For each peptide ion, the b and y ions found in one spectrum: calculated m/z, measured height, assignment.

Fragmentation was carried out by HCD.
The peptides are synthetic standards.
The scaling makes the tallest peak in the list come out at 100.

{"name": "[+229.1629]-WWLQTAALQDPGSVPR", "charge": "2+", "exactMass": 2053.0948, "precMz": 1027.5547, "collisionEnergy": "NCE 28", "peak_list": {"272.172": [5, "y2"], "371.240": [1, "y3"], "416.250": [9, "b1"], "602.329": [6, "b2"], "612.346": [100, "y6"], "715.413": [7, "b3"], "727.373": [2, "y7"], "843.471": [5, "b4"], "855.432": [2, "y8"], "944.519": [4, "b5"], "968.516": [3, "y9"], "1015.556": [5, "b6"], "1039.553": [4, "y10"], "1086.593": [5, "b7"], "1110.590": [2, "y11"], "1199.677": [3, "b8"], "1211.638": [2, "y12"], "1327.736": [2, "b9"], "1339.696": [2, "y13"], "1442.763": [20, "b10"], "1452.781": [2, "y14"], "1638.860": [1, "y15"]}}

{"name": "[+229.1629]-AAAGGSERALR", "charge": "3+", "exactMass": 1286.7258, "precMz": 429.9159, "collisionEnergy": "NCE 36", "peak_list": {"175.119": [100, "y1"], "258.174": [18, "y4²⁺"], "288.203": [6, "y2"], "301.207": [16, "b1"], "359.240": [22, "y3"], "372.244": [37, "b2"], "423.233": [4, "y8²⁺"], "443.282": [22, "b3"], "458.752": [12, "y9²⁺"], "465.254": [17, "b8²⁺"], "494.270": [23, "y10²⁺"], "500.303": [19, "b4"], "500.772": [9, "b9²⁺"], "557.324": [33, "b5"], "644.357": [9, "b6"], "773.399": [5, "b7"], "845.459": [5, "y8"], "929.500": [3, "b8"]}}

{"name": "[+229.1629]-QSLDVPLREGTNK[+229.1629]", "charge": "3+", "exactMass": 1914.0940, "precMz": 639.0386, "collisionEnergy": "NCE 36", "peak_list": {"296.187": [1, "y3²⁺"], "358.229": [10, "b1"], "376.276": [16, "y1"], "445.261": [6, "b2"], "467.269": [3, "y6²⁺"], "490.319": [3, "y2"], "569.843": [3, "b8²⁺"], "572.338": [12, "y8²⁺"], "591.366": [2, "y3"], "621.872": [100, "y9²⁺"], "634.364": [8, "b9²⁺"], "648.388": [11, "y4"], "673.372": [76, "b4"], "679.385": [3, "y10²⁺"], "735.927": [2, "y11²⁺"], "770.420": [3, "b12²⁺"], "772.440": [19, "b5"], "777.430": [12, "y5"], "779.444": [18, "y12²⁺"], "869.493": [2, "b6"]}}

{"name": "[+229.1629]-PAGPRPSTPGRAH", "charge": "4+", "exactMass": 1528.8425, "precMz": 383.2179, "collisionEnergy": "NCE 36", "peak_list": {"156.077": [61, "y1"], "227.114": [12, "y2"], "269.148": [39, "y5²⁺"], "319.672": [1, "y6²⁺"], "327.223": [5, "b1"], "354.721": [70, "b5²⁺"], "383.215": [15, "y3"], "398.260": [41, "b2"], "403.248": [9, "b6²⁺"], "435.253": [19, "b11³⁺"], "440.236": [65, "y4"], "446.764": [59, "b7²⁺"], "455.282": [48, "b3"], "458.932": [2, "b12³⁺"], "489.765": [2, "y9²⁺"], "497.288": [11, "b8²⁺"], "537.289": [100, "y5"], "538.291": [32, "y10²⁺"], "566.802": [9, "y11²⁺"], "574.325": [6, "b10²⁺"], "602.321": [13, "y12²⁺"], "638.337": [3, "y6"], "725.369": [4, "y7"], "822.422": [4, "y8"]}}

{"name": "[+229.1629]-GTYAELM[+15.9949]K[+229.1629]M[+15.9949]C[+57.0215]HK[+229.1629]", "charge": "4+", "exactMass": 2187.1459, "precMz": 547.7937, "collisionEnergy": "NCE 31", "peak_list": {"257.171": [31, "y2²⁺"], "287.192": [1, "b1"], "337.186": [15, "y3²⁺"], "376.276": [63, "y1"], "388.239": [10, "b2"], "393.224": [12, "y5³⁺"], "410.704": [11, "y4²⁺"], "442.236": [9, "y6³⁺"], "479.931": [31, "y7³⁺"], "513.335": [55, "y2"], "522.945": [5, "y8³⁺"], "546.624": [2, "y9³⁺"], "551.303": [36, "b3"], "589.333": [28, "y5²⁺"], "600.979": [1, "y10³⁺"], "604.966": [9, "b11³⁺"], "622.340": [52, "b4"], "662.851": [18, "y6²⁺"], "673.365": [25, "y3"], "684.883": [17, "b8²⁺"], "719.393": [8, "y7²⁺"], "751.382": [100, "b5"], "758.401": [6, "b9²⁺"], "783.914": [4, "y8²⁺"], "819.432": [2, "y9²⁺"], "820.401": [8, "y4"], "838.417": [5, "b10²⁺"], "864.466": [19, "b6"], "906.946": [1, "b11²⁺"], "1011.502": [1, "b7"]}}

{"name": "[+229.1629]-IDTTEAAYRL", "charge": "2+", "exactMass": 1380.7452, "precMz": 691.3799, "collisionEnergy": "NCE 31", "peak_list": {"132.102": [2, "y1"], "288.203": [7, "y2"], "343.254": [49, "b1"], "451.266": [4, "y3"], "458.281": [100, "b2"], "522.303": [5, "y4"], "559.329": [12, "b3"], "593.341": [52, "y5"], "625.833": [71, "b9²⁺"], "660.377": [16, "b4"], "722.383": [7, "y6"], "789.419": [47, "b5"], "823.431": [8, "y7"], "860.456": [30, "b6"], "924.479": [48, "y8"], "931.493": [42, "b7"], "1039.505": [33, "y9"], "1094.557": [10, "b8"]}}

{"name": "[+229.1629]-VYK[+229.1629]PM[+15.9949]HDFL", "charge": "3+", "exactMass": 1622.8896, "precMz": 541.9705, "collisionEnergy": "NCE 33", "peak_list": {"132.102": [3, "y1"], "279.170": [25, "y2"], "329.239": [6, "b1"], "425.284": [100, "b3²⁺"], "473.810": [6, "b4²⁺"], "492.302": [3, "b2"], "531.256": [9, "y4"], "547.328": [81, "b5²⁺"], "615.857": [28, "b6²⁺"], "673.371": [37, "b7²⁺"], "746.905": [3, "b8²⁺"]}}

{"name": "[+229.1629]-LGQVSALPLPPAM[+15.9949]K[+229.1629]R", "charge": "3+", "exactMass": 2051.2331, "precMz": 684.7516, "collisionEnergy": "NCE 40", "peak_list": {"175.119": [13, "y1"], "266.692": [6, "y2²⁺"], "340.210": [6, "y3²⁺"], "343.254": [16, "b1"], "400.276": [11, "b2"], "424.255": [2, "y5²⁺"], "472.781": [12, "y6²⁺"], "528.334": [51, "b3"], "532.377": [5, "y2"], "577.849": [2, "y8²⁺"], "627.403": [32, "b4"], "634.392": [1, "y9²⁺"], "713.426": [3, "y11²⁺"], "714.435": [48, "b5"], "785.472": [100, "b6"], "847.502": [4, "y5"], "898.556": [69, "b7"], "944.555": [10, "y6"], "995.609": [5, "b8"], "1108.693": [9, "b9"], "1154.692": [6, "y8"], "1205.745": [1, "b10"]}}

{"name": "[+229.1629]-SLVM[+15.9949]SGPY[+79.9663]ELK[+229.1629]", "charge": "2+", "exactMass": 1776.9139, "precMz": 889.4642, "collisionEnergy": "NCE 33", "peak_list": {"317.202": [48, "b1"], "376.276": [81, "y1"], "430.286": [75, "b2"], "479.746": [6, "y5²⁺"], "489.360": [36, "y2"], "508.257": [4, "y6²⁺"], "529.355": [100, "b3"], "551.773": [2, "y7²⁺"], "618.402": [11, "y3"], "625.290": [1, "y8²⁺"], "676.390": [27, "b4"], "763.422": [20, "b5"], "820.444": [16, "b6"], "861.432": [3, "y4"], "917.496": [2, "b7"], "958.485": [27, "y5"], "1015.506": [41, "y6"], "1102.538": [27, "y7"], "1160.526": [2, "b8"], "1249.574": [10, "y8"], "1289.569": [4, "b9"], "1348.642": [5, "y9"], "1402.653": [5, "b10"], "1461.726": [3, "y10"]}}

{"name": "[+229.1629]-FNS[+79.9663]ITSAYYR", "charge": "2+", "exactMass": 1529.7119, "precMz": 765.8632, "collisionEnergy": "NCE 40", "peak_list": {"175.119": [100, "y1"], "338.182": [15, "y2"], "377.239": [42, "b1"], "491.282": [32, "b2"], "501.246": [11, "y3"], "572.283": [9, "y4"], "659.315": [12, "y5"], "760.362": [15, "y6"], "873.446": [13, "y7"]}}

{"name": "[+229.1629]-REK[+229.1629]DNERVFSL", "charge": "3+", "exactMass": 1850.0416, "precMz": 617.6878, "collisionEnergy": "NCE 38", "peak_list": {"132.102": [11, "y1"], "219.134": [15, "y2"], "386.271": [11, "b1"], "436.790": [7, "b3²⁺"], "494.303": [100, "b4²⁺"], "551.324": [7, "b5²⁺"], "615.846": [19, "b6²⁺"], "621.372": [11, "y5"], "668.875": [7, "y9²⁺"], "733.396": [7, "y10²⁺"], "750.414": [4, "y6"], "816.965": [4, "b9²⁺"], "864.457": [48, "y7"]}}

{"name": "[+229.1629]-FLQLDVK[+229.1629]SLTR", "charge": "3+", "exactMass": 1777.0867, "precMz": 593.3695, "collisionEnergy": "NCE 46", "peak_list": {"175.119": [98, "y1"], "195.129": [8, "y3²⁺"], "276.167": [14, "y2"], "377.239": [100, "b1"], "417.274": [2, "y5²⁺"], "466.808": [53, "y6²⁺"], "476.283": [19, "y4"], "490.323": [66, "b2"], "524.322": [5, "y7²⁺"], "580.864": [5, "y8²⁺"], "618.381": [62, "b3"], "644.893": [7, "y9²⁺"], "651.913": [12, "b7²⁺"], "695.429": [8, "b8²⁺"], "701.435": [11, "y10²⁺"], "731.465": [11, "b4"], "751.971": [1, "b9²⁺"], "802.495": [6, "b10²⁺"], "833.541": [6, "y5"], "846.492": [59, "b5"], "932.609": [13, "y6"], "945.561": [9, "b6"], "1047.636": [11, "y7"], "1160.720": [10, "y8"], "1288.779": [6, "y9"], "1401.863": [4, "y10"]}}